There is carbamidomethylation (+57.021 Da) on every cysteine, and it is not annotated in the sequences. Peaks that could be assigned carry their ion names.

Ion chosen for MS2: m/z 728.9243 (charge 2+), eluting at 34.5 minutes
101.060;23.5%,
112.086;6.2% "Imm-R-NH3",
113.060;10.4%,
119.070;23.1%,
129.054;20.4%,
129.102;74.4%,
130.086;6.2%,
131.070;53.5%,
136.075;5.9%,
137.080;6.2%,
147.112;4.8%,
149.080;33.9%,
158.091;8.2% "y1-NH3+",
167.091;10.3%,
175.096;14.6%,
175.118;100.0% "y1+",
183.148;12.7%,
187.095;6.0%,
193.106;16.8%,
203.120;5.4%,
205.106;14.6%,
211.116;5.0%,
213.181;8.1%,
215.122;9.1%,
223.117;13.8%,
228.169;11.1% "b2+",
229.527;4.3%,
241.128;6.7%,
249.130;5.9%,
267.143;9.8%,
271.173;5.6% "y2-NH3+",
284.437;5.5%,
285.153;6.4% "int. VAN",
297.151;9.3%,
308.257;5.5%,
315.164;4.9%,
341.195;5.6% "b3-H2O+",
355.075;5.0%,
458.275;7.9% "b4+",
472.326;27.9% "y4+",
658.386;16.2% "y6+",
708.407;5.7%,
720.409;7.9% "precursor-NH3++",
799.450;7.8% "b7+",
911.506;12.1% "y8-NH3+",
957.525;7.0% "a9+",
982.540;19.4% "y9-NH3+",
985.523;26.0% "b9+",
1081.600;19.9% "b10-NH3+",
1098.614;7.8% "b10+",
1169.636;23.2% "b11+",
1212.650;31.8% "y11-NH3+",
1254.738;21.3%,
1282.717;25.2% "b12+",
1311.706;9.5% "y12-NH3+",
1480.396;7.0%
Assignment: KVMVANRGEIAIR
Chance of being right: 99%
PTMs: none
Calculated mass: 1455.8344 Da
Precursor mass error: -0.2 ppm
Intensity explained: 46%
Cleavages seen: 7 of 12
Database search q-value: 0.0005
Order not fixed by the main ion series: K1-V2, M3-V4, A5-R7, G8-E9

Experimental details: In terms of species, the sample is from Homo sapiens. Experimental condition: material: cultured cells incubated with human plasma; treatment: human plasma and biotin (TurboID proximity labeling); extract: streptavidin pull-down of biotinylated proteins. Proteins were digested with trypsin. MS/MS on Q Exactive, fragmentation by HCD.